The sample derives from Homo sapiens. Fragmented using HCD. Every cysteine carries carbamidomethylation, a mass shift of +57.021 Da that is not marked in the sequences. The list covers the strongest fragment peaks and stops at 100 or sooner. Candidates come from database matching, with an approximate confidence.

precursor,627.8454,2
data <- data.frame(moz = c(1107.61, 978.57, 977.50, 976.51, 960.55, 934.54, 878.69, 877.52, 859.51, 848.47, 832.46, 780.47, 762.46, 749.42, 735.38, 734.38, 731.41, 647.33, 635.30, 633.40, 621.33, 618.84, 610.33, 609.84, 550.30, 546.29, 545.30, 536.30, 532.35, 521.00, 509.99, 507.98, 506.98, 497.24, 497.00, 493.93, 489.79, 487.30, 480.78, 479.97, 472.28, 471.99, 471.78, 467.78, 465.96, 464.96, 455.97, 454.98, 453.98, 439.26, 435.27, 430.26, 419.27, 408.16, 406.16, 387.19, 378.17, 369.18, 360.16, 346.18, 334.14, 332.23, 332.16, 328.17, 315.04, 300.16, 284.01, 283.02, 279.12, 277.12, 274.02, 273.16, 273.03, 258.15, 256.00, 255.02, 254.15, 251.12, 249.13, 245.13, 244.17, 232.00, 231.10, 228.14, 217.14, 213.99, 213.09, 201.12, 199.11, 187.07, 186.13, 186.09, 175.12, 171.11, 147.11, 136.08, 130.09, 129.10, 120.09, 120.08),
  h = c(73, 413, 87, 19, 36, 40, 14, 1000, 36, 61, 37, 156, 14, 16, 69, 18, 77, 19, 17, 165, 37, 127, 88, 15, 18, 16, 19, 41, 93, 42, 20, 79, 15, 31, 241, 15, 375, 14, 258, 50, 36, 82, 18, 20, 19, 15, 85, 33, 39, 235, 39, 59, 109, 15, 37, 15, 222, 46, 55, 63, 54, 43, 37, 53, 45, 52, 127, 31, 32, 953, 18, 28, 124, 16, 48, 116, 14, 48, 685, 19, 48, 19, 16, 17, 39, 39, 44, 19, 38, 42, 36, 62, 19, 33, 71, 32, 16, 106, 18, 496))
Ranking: {"FETPFTLSGKK": "very strong, 99%"}
Mods: none
Molecular formula: C59H91N13O17
Monoisotopic mass: 1253.6656 Da
Share of listed intensity explained: 69%
Bonds covered: 9 of 10
Protein: Dedicator of cytokinesis protein 10 (DOCK10, Q96BY6)
Annotated peaks: 120.08 -> imm(F), 129.10 -> y1-H2O, 130.09 -> y1-NH3, 147.11 -> y1, 171.11 -> int TP-CO, 186.13 -> int GK, 199.11 -> int TP, 201.12 -> int LS, 213.09 -> int ET-H2O, 217.14 -> int PF-CO, 231.10 -> int ET, 245.13 -> int PF, 249.13 -> a2, 258.15 -> int LSG, 273.16 -> int SGK, 277.12 -> b2, 328.17 -> int TPF-H2O, 332.23 -> y3, 346.18 -> int TPF, 360.16 -> b3-H2O, 378.17 -> b3, 419.27 -> y4, 430.26 -> y8-H2O²⁺, 439.26 -> y8²⁺, 480.78 -> y9-H2O²⁺, 489.79 -> y9²⁺, 532.35 -> y5, 545.30 -> y10-H2O²⁺, 546.29 -> int PFTLS, 618.84 -> precursor-H2O²⁺, 633.40 -> y6, 762.46 -> y7-H2O, 780.47 -> y7, 859.51 -> y8-H2O, 877.52 -> y8, 978.57 -> y9, 1107.61 -> y10